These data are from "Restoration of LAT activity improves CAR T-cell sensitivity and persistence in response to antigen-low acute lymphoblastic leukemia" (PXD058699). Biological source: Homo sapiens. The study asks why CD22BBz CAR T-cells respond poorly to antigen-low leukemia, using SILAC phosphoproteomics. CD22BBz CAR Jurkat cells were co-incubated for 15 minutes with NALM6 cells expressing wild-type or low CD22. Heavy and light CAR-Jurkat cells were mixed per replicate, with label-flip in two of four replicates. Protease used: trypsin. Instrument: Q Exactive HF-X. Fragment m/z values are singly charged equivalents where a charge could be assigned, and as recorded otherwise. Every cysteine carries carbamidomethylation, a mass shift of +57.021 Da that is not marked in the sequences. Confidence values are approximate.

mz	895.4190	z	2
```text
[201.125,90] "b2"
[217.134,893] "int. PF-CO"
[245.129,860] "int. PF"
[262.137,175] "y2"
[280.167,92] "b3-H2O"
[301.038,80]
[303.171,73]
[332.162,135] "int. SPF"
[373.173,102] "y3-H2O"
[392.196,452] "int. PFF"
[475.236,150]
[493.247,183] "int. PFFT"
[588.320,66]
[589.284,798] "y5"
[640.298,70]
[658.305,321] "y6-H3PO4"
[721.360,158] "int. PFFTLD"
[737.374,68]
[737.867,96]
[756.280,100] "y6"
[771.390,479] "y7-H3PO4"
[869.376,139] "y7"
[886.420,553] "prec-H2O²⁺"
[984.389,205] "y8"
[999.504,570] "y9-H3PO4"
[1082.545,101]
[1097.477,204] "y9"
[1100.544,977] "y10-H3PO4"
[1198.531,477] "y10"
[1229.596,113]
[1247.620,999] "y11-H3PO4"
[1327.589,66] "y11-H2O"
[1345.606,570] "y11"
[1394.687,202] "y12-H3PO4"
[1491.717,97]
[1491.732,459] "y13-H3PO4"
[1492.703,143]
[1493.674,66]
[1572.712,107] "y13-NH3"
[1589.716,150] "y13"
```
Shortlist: {"LSPFFTLDLS[Phospho]PTEDK": "99%"}
PTMs: phosphorylation on S10; Elemental formula: C79H121N16O29P; Mass error: +0.6 ppm; Matched intensity: 90%; Backbone bonds with an ion: 9 of 14; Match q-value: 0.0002; Source protein: Rho GTPase-activating protein 32 (ARHGAP32, A7KAX9); Organism: Homo sapiens; Order not shown by the fragments: L1-S2, P3-F4, P11-E13, D14-K15